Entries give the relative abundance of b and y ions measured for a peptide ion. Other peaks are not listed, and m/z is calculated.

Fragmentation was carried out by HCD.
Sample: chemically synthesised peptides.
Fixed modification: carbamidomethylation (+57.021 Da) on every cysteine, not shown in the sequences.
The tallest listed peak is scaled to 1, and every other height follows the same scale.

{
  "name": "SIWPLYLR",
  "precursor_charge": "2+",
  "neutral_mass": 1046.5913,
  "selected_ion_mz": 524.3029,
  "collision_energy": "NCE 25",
  "mz": [175.119,201.123,288.203,331.205,387.203,424.245,451.266,564.350,661.403,847.482],
  "rel_int": [0.03,0.15,0.02,0.12,0.09,0.65,0.04,0.04,1.00,0.50],
  "assignment": ["y1","b2","y2","y5²⁺","b3","y6²⁺","y3","y4","y5","y6"]
}

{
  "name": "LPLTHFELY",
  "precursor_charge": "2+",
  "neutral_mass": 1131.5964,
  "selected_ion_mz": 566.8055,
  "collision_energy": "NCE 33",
  "mz": [182.081,211.144,295.165,324.228,355.205,419.727,425.276,476.269,510.263,562.335,571.276,708.335,709.403,809.383,838.446,922.467,951.530,1019.520],
  "rel_int": [0.82,0.19,0.34,0.02,0.03,0.68,0.03,0.04,0.33,0.12,0.02,0.12,0.11,0.12,1.00,0.15,0.16,0.26],
  "assignment": ["y1","b2","y2","b3","b6²⁺","b7²⁺","b4","b8²⁺","y8²⁺","b5","y4","y5","b6","y6","b7","y7","b8","y8"]
}

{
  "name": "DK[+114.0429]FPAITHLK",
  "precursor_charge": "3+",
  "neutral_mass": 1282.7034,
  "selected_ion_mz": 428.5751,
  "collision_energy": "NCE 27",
  "mz": [147.113,199.132,249.655,253.124,260.197,301.650,306.197,337.169,358.172,390.242,397.256,463.777,498.303,505.241,602.293,611.388,673.330,682.425,779.477,786.414,926.546],
  "rel_int": [0.10,0.02,0.09,0.05,0.12,0.06,0.11,0.02,0.34,0.91,0.24,0.36,1.00,0.69,0.07,0.81,0.40,0.61,0.71,0.04,0.08],
  "assignment": ["y1","y3²⁺","y4²⁺","b3²⁺","y2","b4²⁺","y5²⁺","b5²⁺","b2","y7²⁺","y3","y8²⁺","y4","b3","b4","y5","b5","y6","y7","b6","y8"]
}

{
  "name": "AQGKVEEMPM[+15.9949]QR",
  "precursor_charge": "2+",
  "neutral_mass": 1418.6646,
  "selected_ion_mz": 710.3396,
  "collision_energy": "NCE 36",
  "mz": [175.119,200.103,257.124,385.219,484.288,547.266,582.281,610.792,678.306,807.349,873.413,936.391,1035.460,1220.576],
  "rel_int": [0.26,0.70,0.26,0.12,0.56,0.67,0.07,0.19,0.60,0.56,0.44,1.00,1.00,0.33],
  "assignment": ["y1","b2","b3","b4","b5","y4","y9²⁺","y10²⁺","y5","y6","b8","y7","y8","y10"]
}

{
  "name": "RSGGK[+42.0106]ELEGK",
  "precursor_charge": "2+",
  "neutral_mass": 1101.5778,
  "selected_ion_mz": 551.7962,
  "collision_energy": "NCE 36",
  "mz": [147.113,204.134,264.648,329.169,333.177,358.183,385.711,446.261,450.233,528.289,575.304,657.331,770.416,802.430,859.452,899.458,946.484,956.480],
  "rel_int": [0.29,0.80,0.10,0.11,0.15,0.02,0.02,0.12,0.02,0.25,0.02,1.00,0.37,0.02,0.02,0.69,0.05,0.21],
  "assignment": ["y1","y2","b5²⁺","b6²⁺","y3","b4","b7²⁺","y4","b8²⁺","b5","y5","b6","b7","y7","y8","b8","y9","b9"]
}

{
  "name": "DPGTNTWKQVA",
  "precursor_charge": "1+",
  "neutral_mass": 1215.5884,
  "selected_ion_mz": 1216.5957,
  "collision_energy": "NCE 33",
  "mz": [213.087,270.108,317.182,371.156,445.277,485.199,586.247,631.356,732.404,772.326,846.447,900.421,1004.516,1028.480,1101.569,1127.548],
  "rel_int": [0.07,0.07,0.11,0.25,0.72,0.37,1.00,0.26,0.12,1.00,0.07,0.34,0.09,0.56,0.93,0.38],
  "assignment": ["b2","b3","y3","b4","y4","b5","b6","y5","y6","b7","y7","b8","y9","b9","y10","b10"]
}

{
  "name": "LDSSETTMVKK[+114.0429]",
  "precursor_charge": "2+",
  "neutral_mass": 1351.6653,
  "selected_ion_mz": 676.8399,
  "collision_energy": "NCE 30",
  "mz": [229.118,261.156,316.150,389.251,403.182,475.752,488.319,519.268,532.225,562.784,619.360,633.273,720.407,821.455,865.361,950.498,964.429,1037.530,1092.524,1124.562,1239.589],
  "rel_int": [0.73,0.36,0.21,0.94,0.03,0.03,0.49,0.04,0.08,0.12,0.43,0.04,0.66,1.00,0.02,0.40,0.02,0.36,0.02,0.51,0.25],
  "assignment": ["b2","y1","b3","y2","b4","y7²⁺","y3","y8²⁺","b5","y9²⁺","y4","b6","y5","y6","b8","y7","b9","y8","b10","y9","y10"]
}

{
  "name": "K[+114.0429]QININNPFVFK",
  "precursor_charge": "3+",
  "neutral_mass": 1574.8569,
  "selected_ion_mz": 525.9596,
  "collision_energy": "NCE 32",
  "mz": [147.113,294.181,299.669,319.189,371.204,376.211,393.250,433.232,470.254,484.288,540.318,598.331,637.371,711.415,751.414,825.458,865.457,939.501,978.541],
  "rel_int": [0.19,0.41,0.06,0.31,0.24,0.03,0.21,0.05,0.09,0.26,0.20,0.81,1.00,0.41,0.34,0.17,0.30,0.07,0.04],
  "assignment": ["y1","y2","b4²⁺","y5²⁺","b2","y6²⁺","y3","y7²⁺","b7²⁺","b3","y4","b4","y5","b5","y6","b6","y7","b7","y8"]
}

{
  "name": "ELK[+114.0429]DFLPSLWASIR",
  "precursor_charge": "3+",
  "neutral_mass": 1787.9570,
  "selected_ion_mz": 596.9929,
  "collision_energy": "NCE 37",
  "mz": [175.119,288.203,375.235,446.272,465.264,485.272,600.299,632.352,745.436,747.367,832.468,860.451,929.520],
  "rel_int": [0.29,0.14,0.16,0.67,0.10,0.10,0.07,1.00,0.31,0.06,0.47,0.10,0.72],
  "assignment": ["y1","y2","y3","y4","y8²⁺","b3","b4","y5","y6","b5","y7","b6","y8"]
}